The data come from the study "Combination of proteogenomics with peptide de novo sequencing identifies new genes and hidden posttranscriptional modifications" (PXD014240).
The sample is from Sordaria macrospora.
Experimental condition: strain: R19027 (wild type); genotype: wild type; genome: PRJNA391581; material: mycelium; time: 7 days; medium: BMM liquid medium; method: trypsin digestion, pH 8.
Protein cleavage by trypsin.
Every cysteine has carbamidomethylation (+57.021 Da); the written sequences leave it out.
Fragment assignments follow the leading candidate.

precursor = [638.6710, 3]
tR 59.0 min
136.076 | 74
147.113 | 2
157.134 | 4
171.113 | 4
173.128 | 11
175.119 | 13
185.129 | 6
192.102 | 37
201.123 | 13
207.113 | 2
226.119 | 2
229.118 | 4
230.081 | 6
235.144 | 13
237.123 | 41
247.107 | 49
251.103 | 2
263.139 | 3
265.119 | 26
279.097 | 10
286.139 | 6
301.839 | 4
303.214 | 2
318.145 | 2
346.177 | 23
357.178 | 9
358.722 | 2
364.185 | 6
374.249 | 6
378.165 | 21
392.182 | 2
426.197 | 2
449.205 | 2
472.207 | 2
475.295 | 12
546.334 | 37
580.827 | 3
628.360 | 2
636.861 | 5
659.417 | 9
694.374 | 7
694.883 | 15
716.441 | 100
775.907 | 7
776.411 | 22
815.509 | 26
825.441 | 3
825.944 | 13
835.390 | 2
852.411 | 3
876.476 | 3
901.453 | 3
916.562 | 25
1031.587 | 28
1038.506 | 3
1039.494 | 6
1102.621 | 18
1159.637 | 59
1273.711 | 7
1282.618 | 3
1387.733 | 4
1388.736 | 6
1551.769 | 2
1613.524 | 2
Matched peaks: 175.119 y1, 303.214 y2, 374.249 y3, 475.295 y4, 546.334 y5, 659.417 y6, 716.441 y7, 358.722 y7^2+, 815.509 y8, 916.562 y9, 1031.587 y10, 1102.621 y11, 1159.637 y12, 636.861 y13^2+, 1387.733 y14, 694.374 y14^2+, 775.907 y15^2+, 825.441 y16^2+, 265.119 b2, 364.185 b3, 628.360 y13-NH3^2+, 247.107 b2-H2O, 346.177 b3-H2O, 237.123 a2, 157.134 internal-IA-CO, 171.113 internal-LG, 173.128 internal-TV-CO, 185.129 internal-IA, 201.123 internal-TV, 229.118 internal-DL, 235.144 internal-VY-CO, 251.103 internal-YD-CO, 263.139 internal-VY, 279.097 internal-YD, 286.139 internal-DLG, 357.178 internal-DLGA, 378.165 internal-VYD, 392.182 internal-YDL, 449.205 internal-YDLG, 136.076 immonium Y, 1388.736 y14 iso1
Sequence: YTVYDLGADTVGIATAKR (secure)
Error: +0.9 ppm
Explained intensity: 82%
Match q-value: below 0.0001
Taxon: Sordaria macrospora
Peptide ends: one end was not made by the enzyme
Order taken from the database: Y1-T2